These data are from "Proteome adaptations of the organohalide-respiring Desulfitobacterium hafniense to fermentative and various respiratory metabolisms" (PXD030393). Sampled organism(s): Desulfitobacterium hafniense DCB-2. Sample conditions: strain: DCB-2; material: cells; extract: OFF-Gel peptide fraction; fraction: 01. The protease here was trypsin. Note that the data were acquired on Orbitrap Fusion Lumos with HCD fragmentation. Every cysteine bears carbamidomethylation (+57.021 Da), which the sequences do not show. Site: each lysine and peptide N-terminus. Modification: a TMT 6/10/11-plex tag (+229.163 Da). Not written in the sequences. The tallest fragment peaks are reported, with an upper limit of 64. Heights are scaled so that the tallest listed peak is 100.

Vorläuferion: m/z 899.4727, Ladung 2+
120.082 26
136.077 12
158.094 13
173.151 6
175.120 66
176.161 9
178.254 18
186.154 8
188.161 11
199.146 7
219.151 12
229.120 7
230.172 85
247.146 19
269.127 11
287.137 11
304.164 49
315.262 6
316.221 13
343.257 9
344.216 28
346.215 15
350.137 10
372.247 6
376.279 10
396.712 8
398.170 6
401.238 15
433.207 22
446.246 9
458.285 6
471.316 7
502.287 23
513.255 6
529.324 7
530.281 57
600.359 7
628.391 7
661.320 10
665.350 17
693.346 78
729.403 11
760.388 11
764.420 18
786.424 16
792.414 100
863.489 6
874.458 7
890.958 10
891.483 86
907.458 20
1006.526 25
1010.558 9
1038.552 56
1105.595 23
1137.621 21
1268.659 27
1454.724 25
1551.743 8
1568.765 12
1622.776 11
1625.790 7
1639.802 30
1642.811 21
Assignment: NGEYVVFVVEEER
P(correct): 99%
Close rivals: none
Modified residues: only the fixed ones; Monoisotopic mass: 1796.9148 Da; Explained intensity: 80%; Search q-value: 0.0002; Source protein: Efflux transporter, RND family, MFP subunit (Dhaf_4521, B8FWM4); Residues the ladder does not order: V9-E10
Explained peaks:
  175.120 y1
  304.164 y2
  433.207 y3
  661.320 y5
  760.388 y6
  907.458 y7
  1006.526 y8
  1105.595 y9
  1268.659 y10
  1454.724 y12
  344.216 b1
  401.238 b2
  530.281 b3
  693.346 b4
  792.414 b5
  891.483 b6
  1038.552 b7
  1137.621 b8
  158.094 y1-NH3
  287.137 y2-NH3
  513.255 b3-NH3
  874.458 b6-NH3
  316.221 a1
  502.287 a3
  665.350 a4
  764.420 a5
  863.489 a6
  1010.558 a7
  890.958 p-NH3++
  199.146 int(VV)
  219.151 int(VF-CO)
  229.120 int(VE)
  247.146 int(VF)
  346.215 int(VVF)
  350.137 int(GEY)
  120.082 imm(F)
  136.077 imm(Y)
  230.172 tag ion